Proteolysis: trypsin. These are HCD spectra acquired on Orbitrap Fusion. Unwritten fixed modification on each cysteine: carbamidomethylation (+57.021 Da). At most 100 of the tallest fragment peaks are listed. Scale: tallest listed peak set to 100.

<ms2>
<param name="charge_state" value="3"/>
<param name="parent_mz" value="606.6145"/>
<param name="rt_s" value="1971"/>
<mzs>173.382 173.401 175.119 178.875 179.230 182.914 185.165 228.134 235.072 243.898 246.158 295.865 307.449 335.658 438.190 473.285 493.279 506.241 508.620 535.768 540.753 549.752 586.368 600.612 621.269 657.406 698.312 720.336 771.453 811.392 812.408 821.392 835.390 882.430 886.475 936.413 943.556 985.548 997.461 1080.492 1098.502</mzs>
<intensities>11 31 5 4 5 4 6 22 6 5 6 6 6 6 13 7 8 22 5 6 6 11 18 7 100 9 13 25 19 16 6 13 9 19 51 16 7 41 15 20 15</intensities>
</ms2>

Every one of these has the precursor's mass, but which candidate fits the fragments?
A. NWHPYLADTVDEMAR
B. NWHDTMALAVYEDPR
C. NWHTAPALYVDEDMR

A.

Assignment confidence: very high
Peak labels:
* 175.119 = y1
* 246.158 = y2
* 438.190 = b3
* 506.241 = y4
* 540.753 = b9-H2O++
* 549.752 = b9++
* 600.612 = parent-H2O+++
* 621.269 = y5
* 698.312 = b5
* 720.336 = y6
* 811.392 = b6
* 821.392 = y7
* 882.430 = b7
* 936.413 = y8
* 997.461 = b8
* 1080.492 = b9-H2O
* 1098.502 = b9
Likely interfering peptide: LNVDNALQVAR [z=2] - b2 228.134, y4 473.285, y5 586.368, y6 657.406, y7 771.453, y8 886.475, y9 985.548